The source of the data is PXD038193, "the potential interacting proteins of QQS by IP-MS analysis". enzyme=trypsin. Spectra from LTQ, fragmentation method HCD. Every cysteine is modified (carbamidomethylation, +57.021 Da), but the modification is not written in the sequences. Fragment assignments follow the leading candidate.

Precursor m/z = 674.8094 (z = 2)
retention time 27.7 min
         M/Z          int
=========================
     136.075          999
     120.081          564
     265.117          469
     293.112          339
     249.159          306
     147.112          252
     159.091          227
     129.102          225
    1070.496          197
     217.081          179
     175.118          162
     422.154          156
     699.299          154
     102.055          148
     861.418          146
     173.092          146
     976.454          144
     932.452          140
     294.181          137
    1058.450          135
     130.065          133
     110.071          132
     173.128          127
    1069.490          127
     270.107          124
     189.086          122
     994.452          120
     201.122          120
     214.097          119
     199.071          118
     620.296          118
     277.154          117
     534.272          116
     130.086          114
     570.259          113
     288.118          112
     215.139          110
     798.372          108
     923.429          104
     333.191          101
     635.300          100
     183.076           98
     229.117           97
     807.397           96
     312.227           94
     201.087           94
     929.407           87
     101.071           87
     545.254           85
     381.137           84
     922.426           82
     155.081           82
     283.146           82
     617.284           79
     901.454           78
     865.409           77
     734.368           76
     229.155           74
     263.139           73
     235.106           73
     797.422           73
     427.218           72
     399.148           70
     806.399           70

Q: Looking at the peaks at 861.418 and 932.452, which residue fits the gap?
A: Observed difference: 71.034. Matching residue: alanine (A). Residue mass: 71.037.

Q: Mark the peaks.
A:
147.112 y1 +K
294.181 y2 +F
861.418 y7
932.452 y8 +A
201.087 b2 +EA
288.118 b3 +S
129.102 y1-H2O
130.086 y1-NH3
277.154 y2-NH3
797.422 y7-CH4SO
183.076 b2-H2O
270.107 b3-H2O
399.148 b4-H2O
102.055 a1
173.092 a2
120.081 imm F

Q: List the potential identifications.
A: EASEASSM[Oxidation]FVFK
Estimated probability: 99%
Likely interfering peptide: YEEMVEFM[Oxidation]EK, 2+, precursor 675.78. Ions: b2 293.112, b3 422.154, y4 570.259, y5 699.299, y6 798.372, y7 929.407, y8 1058.450